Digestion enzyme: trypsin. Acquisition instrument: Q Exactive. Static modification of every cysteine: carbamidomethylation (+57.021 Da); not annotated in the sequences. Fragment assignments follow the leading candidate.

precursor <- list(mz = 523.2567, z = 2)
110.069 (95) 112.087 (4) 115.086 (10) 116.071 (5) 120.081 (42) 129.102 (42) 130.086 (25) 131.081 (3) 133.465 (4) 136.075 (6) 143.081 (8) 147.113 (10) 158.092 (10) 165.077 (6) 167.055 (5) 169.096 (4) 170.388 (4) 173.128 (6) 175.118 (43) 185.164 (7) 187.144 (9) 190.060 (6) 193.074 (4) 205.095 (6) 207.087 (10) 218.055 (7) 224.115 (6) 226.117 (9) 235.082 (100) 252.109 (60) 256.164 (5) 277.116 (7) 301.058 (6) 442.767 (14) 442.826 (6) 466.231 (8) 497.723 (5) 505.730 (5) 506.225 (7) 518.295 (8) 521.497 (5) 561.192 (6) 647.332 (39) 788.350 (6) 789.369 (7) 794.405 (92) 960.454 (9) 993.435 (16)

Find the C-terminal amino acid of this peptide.
Arginine, written R.

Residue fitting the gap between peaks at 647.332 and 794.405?
The gap is 147.073, which matches phenylalanine (F), residue mass 147.068.

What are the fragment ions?
175.118 y1 +R, 518.295 y4 +ETL, 647.332 y5 +E, 794.405 y6 +F, 466.231 y7 2+ +H, 252.109 b2 +NH, 158.092 y1-NH3, 235.082 b2-NH3, 224.115 a2, 277.116 int. FE, 110.069 immonium H, 112.087 immonium R-NH3, 120.081 immonium F

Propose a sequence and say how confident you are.
  NHFEETLR - 99%